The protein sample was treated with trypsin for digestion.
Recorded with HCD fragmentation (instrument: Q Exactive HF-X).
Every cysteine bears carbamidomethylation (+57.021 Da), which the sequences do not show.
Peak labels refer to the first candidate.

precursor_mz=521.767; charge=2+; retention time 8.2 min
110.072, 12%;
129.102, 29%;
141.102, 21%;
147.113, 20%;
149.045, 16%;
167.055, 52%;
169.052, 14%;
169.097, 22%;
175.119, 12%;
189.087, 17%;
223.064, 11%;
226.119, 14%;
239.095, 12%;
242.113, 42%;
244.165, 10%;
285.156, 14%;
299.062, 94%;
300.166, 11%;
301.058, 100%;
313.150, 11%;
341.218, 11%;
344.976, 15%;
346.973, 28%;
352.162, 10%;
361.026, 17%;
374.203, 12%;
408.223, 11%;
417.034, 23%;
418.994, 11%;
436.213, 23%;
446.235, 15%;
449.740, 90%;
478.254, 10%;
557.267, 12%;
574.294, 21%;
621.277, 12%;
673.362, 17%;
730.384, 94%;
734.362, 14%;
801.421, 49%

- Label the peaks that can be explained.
  147.113: y1, 446.235: y4, 574.294: y5, 673.362: y6, 730.384: y7, 801.421: y8, 449.740: y9^2, 478.254: y10^2, 242.113: b3, 313.150: b4, 129.102: y1-H2O, 557.267: y5-NH3, 352.162: b5-H2O, 285.156: a4, 226.119: int GPA

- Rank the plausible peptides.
  SGPAGVQNGQK, 99%

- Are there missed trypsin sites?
  No site was missed.

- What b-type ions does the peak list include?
  b3 and b4.